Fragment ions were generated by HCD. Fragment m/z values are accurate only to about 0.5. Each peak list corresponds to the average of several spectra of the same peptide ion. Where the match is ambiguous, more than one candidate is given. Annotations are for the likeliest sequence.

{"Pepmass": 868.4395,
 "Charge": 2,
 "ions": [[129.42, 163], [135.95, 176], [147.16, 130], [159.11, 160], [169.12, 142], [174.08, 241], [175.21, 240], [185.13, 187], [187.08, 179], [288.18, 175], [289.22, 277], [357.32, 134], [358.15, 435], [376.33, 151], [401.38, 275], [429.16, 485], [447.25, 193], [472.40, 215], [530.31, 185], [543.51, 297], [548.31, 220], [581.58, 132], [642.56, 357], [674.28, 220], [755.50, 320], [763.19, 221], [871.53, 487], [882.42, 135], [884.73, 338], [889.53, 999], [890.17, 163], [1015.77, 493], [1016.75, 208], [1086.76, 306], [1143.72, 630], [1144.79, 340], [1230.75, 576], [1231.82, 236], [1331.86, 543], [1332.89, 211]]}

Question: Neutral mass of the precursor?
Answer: In daltons, 1734.864, from (m/z − 1.00728) × 2.

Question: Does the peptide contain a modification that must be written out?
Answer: The answer is no.

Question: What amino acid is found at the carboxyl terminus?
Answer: R, arginine.

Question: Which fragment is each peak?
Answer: 175.21 [y1], 288.18 [y2], 401.38 [y3], 472.40 [y4], 543.51 [y5], 642.56 [y6], 755.50 [y7], 884.73 [y8], 1015.77 [y9], 1016.75 [y9 isotope], 1086.76 [y10], 1143.72 [y11], 1144.79 [y11 isotope], 1230.75 [y12], 1231.82 [y12 isotope], 1331.86 [y13], 1332.89 [y13 isotope]

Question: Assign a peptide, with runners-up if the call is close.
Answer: MDSATSGAMELVAALLR [99%]

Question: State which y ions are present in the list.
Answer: y1, y2, y3, y4, y5, y6, y7, y8, y9, y10, y11, y12 and y13.